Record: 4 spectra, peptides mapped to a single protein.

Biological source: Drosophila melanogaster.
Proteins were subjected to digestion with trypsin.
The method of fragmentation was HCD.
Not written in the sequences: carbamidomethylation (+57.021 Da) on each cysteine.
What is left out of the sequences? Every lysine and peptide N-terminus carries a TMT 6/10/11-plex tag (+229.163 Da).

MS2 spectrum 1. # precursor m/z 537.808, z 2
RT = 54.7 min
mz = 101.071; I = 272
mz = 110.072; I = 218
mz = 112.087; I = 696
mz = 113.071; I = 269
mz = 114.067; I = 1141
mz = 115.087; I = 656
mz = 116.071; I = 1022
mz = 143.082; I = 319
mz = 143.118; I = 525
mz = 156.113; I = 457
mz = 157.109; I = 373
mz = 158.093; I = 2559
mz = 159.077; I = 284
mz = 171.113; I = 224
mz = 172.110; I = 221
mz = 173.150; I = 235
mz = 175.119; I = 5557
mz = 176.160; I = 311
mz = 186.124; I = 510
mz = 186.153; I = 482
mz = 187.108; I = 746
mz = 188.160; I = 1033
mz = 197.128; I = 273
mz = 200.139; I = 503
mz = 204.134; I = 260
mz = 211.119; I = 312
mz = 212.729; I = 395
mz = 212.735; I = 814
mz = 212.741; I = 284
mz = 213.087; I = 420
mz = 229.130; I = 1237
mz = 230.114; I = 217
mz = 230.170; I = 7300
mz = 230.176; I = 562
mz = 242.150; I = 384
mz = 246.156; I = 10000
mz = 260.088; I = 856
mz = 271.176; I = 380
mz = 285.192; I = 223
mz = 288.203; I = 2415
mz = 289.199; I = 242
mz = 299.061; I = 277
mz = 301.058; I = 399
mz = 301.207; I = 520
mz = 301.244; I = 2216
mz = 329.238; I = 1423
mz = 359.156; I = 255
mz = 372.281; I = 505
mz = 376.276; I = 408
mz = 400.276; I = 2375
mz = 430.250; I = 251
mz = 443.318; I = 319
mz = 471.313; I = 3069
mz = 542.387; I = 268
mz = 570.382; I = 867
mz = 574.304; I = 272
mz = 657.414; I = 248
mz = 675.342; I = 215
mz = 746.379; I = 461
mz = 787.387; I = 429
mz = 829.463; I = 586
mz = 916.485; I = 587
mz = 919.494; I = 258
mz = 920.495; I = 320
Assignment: VAAVSGDAR, probability 99%
Peak assignments: 112.087 [imm. R-NH3], 115.087 [internal-AA-CO], 143.082 [internal-AA], 143.118 [internal-AV-CO], 157.109 [y1-H2O], 158.093 [y1-NH3], 171.113 [internal-AV], 175.119 [y1], 187.108 [internal-VS], 229.130 [y2-NH3], 230.170 [whole tag], 242.150 [internal-AAV], 246.156 [y2], 260.088 [internal-SGD], 301.244 [a1], 329.238 [b1], 359.156 [internal-VSGD], 372.281 [a2], 400.276 [b2], 443.318 [a3], 471.313 [b3], 542.387 [a4], 570.382 [b4], 657.414 [b5], 675.342 [y7], 746.379 [y8], 829.463 [b7]

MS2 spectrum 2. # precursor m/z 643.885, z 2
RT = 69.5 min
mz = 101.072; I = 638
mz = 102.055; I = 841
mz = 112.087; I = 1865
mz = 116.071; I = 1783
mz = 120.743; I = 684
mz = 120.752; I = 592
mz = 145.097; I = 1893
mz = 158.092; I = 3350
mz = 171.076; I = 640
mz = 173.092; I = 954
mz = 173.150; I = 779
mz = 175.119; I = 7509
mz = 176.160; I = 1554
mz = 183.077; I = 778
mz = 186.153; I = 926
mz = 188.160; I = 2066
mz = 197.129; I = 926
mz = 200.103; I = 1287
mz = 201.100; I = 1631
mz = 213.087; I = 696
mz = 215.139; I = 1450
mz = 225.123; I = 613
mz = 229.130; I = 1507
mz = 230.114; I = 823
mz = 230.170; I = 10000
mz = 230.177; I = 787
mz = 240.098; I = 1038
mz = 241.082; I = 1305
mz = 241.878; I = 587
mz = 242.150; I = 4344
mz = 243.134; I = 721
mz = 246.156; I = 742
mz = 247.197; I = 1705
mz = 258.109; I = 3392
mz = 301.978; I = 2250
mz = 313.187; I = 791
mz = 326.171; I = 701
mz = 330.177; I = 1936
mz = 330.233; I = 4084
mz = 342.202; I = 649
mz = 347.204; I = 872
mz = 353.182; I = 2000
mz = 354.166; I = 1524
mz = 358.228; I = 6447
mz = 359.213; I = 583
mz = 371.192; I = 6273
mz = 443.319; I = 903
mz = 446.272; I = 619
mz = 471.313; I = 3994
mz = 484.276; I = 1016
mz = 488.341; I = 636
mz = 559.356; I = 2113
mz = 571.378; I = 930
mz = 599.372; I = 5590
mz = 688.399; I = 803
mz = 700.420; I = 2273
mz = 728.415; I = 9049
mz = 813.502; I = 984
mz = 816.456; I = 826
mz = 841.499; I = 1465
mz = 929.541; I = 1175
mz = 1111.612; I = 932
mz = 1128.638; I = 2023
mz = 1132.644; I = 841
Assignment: QLQEIVTAR, probability 99%
Peak assignments: 101.072 [imm. Q], 102.055 [imm. E], 112.087 [imm. R-NH3], 145.097 [internal-TA-CO], 158.092 [y1-NH3], 173.092 [internal-TA], 175.119 [y1], 215.139 [internal-EI-CO], 225.123 [internal-EI-H2O], 229.130 [y2-NH3], 230.114 [internal-QE-CO], 230.170 [whole tag], 240.098 [internal-QE-H2O], 242.150 [internal-LQ], 243.134 [internal-EI], 246.156 [y2], 258.109 [internal-QE], 330.177 [y3-NH3], 330.233 [a1], 342.202 [internal-EIV], 347.204 [y3], 353.182 [internal-LQE-H2O], 358.228 [b1], 371.192 [internal-LQE], 443.319 [a2], 446.272 [y4], 471.313 [b2], 484.276 [internal-LQEI], 559.356 [y5], 571.378 [a3], 599.372 [b3], 688.399 [y6], 700.420 [a4], 728.415 [b4], 813.502 [a5], 816.456 [y7], 841.499 [b5], 929.541 [y8]

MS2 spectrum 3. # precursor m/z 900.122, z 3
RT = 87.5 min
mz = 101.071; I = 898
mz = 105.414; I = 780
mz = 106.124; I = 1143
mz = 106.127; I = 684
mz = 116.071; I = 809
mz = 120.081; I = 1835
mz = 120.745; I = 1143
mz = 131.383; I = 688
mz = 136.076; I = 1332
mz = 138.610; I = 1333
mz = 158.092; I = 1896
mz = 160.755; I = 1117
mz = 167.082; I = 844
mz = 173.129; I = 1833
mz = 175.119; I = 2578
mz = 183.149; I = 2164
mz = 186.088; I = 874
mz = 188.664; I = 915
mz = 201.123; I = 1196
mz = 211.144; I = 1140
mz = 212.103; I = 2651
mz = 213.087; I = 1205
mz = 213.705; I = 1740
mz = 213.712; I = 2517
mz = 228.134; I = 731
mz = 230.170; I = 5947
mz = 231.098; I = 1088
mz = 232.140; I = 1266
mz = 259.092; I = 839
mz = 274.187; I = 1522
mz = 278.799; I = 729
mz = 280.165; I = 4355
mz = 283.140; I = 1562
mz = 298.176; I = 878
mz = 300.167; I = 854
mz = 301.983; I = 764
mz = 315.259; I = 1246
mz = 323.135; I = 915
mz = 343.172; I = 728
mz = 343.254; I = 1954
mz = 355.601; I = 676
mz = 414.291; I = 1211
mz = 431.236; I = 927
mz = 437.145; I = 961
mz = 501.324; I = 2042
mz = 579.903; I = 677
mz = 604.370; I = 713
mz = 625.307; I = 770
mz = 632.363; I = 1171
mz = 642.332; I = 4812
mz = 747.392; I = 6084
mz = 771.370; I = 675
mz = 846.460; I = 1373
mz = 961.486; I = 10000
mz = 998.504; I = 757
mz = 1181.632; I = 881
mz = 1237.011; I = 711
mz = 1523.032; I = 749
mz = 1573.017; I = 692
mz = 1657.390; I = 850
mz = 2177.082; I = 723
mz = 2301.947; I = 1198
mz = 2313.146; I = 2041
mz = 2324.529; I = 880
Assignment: LASMDVDPLSLEEAVQEPNAQGR, probability 99%
Peak assignments: 101.071 [imm. Q], 158.092 [y1-NH3], 175.119 [y1], 230.170 [whole tag], 232.140 [y2], 280.165 [internal-PLS-H2O], 283.140 [internal-PNA], 298.176 [internal-PLS], 315.259 [a1], 343.172 [y3-NH3], 343.254 [b1], 414.291 [b2], 431.236 [y4], 501.324 [b3], 604.370 [a4], 625.307 [y6-NH3], 632.363 [b4], 642.332 [y6], 747.392 [b5], 771.370 [y7], 846.460 [b6], 961.486 [b7], 998.504 [y9]

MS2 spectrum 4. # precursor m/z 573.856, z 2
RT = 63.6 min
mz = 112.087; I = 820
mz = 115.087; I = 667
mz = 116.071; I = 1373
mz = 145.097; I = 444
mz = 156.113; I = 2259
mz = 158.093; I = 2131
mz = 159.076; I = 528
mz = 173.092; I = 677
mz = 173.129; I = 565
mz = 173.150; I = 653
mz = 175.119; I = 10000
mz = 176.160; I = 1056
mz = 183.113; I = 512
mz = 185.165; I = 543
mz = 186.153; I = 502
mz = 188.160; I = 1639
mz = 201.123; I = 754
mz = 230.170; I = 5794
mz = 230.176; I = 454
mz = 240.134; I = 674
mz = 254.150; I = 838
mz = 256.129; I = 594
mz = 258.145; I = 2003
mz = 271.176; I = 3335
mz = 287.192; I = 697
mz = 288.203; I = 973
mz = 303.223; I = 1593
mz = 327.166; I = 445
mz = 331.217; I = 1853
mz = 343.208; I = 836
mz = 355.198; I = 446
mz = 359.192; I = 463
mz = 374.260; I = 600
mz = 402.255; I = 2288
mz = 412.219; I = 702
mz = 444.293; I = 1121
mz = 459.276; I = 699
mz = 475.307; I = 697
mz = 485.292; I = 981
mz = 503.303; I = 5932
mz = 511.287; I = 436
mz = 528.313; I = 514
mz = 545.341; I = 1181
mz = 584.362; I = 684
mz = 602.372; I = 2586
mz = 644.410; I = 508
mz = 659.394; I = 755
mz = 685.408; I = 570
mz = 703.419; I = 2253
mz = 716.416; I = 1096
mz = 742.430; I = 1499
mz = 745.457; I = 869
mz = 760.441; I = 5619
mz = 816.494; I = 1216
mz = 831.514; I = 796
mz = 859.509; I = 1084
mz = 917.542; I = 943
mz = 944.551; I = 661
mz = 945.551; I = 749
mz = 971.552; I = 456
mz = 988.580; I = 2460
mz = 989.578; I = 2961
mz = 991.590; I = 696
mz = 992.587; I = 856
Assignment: TATVTGVIR, probability 99%
Peak assignments: 112.087 [imm. R-NH3], 145.097 [internal-AT-CO], 158.093 [y1-NH3], 159.076 [internal-TG], 173.092 [internal-AT], 173.129 [internal-TV-CO], 175.119 [y1], 183.113 [internal-TV-H2O], 201.123 [internal-TV], 230.170 [whole tag], 240.134 [internal-VTG-H2O], 258.145 [internal-VTG], 271.176 [y2-NH3], 288.203 [y2], 303.223 [a1], 331.217 [b1], 359.192 [internal-TVTG], 374.260 [a2], 402.255 [b2], 444.293 [y4], 475.307 [a3], 485.292 [b3-H2O], 503.303 [b3], 528.313 [y5-NH3], 545.341 [y5], 584.362 [b4-H2O], 602.372 [b4], 644.410 [y6], 685.408 [b5-H2O], 703.419 [b5], 742.430 [b6-H2O], 745.457 [y7], 760.441 [b6], 816.494 [y8], 831.514 [a7], 859.509 [b7]

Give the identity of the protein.
Origin recognition complex subunit 1 (Orc1, O16810).

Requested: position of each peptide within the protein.
LASMDVDPLSLEEAVQEPNAQGR (366-388), TATVTGVIR (605-613), QLQEIVTAR (749-757), VAAVSGDAR (776-784).

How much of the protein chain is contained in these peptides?
5%, that is 50 of 924 residues.